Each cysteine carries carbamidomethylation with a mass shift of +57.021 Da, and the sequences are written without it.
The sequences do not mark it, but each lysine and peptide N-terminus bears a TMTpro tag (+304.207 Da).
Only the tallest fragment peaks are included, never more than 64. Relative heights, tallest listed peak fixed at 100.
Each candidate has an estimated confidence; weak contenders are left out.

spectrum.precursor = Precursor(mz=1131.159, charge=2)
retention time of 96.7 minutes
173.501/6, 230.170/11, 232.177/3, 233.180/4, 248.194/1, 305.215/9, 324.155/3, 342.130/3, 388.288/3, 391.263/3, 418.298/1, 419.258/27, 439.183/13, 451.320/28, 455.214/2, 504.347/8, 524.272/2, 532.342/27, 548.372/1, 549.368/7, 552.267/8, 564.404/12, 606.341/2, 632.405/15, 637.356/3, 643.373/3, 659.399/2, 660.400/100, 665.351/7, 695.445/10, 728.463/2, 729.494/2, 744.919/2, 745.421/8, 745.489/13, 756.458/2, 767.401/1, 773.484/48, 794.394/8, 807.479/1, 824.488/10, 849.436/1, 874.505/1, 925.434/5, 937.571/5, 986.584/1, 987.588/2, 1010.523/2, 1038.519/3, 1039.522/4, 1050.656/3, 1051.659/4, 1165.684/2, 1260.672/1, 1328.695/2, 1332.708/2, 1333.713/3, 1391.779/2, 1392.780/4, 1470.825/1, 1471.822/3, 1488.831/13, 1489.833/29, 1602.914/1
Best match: NLQIPPEDLIEMLK - very high, 99%
Modified residues: only the fixed ones
Formula: C90[13C]14H175N19[15N]4O29S
Monoisotopic mass: 2260.2998 Da
Intensity explained: 73%
Cleavages seen: 12 of 13
Protein match: Secretogranin-2 (Scg2, P10362)
Protein positions: 359-372
Species: Rattus norvegicus
Neutral mass: 2260.303 Da
Matched peaks: 305.215 [intact tag]; 324.155 [internal-PPE]; 342.130 [internal-PED]; 391.263 [a1+]; 419.258 [b1+]; 439.183 [internal-PPED]; 451.320 [y1+]; 455.214 [internal-PEDL]; 504.347 [a2+]; 532.342 [b2+]; 552.267 [internal-PPEDL]; 564.404 [y2+]; 632.405 [a3+]; 643.373 [b3-NH3+]; 660.400 [b3+]; 665.351 [internal-PPEDLI]; 695.445 [y3+]; 744.919 [y10++]; 745.489 [a4+]; 756.458 [b4-NH3+]; 773.484 [b4+]; 824.488 [y4+]; 937.571 [y5+]; 1050.656 [y6+]; 1165.684 [y7+]; 1391.779 [y9+]; 1470.825 [y10-H2O+]; 1488.831 [y10+]

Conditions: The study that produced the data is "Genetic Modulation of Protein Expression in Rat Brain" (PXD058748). Species of origin: Rattus norvegicus. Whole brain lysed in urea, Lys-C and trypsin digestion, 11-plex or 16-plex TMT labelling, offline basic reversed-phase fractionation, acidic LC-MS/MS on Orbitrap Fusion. The sample: material: whole brain. Digestion of the proteins employed trypsin. Instrument and fragmentation method: Orbitrap Fusion, HCD.